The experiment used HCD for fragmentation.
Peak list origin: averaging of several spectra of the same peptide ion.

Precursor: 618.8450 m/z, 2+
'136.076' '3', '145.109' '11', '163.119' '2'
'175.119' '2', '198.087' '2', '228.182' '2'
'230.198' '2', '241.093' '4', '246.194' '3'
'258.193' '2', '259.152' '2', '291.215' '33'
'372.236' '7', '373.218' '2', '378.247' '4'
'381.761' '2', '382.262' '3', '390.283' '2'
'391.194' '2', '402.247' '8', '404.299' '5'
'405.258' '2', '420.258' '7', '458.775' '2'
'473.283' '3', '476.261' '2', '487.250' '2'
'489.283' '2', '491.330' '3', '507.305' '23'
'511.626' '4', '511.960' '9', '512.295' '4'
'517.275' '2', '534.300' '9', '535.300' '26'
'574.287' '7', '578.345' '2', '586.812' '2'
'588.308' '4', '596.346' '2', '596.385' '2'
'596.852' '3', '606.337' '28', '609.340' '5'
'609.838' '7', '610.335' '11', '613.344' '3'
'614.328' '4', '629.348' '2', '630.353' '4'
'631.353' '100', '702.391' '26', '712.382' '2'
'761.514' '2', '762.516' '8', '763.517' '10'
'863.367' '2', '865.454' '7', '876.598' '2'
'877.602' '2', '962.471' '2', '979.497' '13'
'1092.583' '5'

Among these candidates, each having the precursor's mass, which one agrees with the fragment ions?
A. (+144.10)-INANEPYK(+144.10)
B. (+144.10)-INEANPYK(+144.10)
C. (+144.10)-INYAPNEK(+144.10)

Candidate C. Matches (b and y ions) = 5 for A, 5 for B and 11 for C.

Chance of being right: 99%
Peak assignments: {"y4": 631.35, "y1": 291.22, "b4": 606.34, "b3": 535.30, "y5": 702.39, "a3": 507.31, "y7": 979.50, "p-NH3^2": 610.34, "intact tag": 145.11, "y3": 534.30, "y2-H2O": 402.25, "b2": 372.24, "y2": 420.26, "y6": 865.45, "p-H2O^2": 609.84, "y4-NH3": 614.33, "y4-H2O": 613.34, "Y immonium": 136.08, "y7-NH3": 962.47, "b1": 258.19, "a4": 578.35, "a1": 230.20}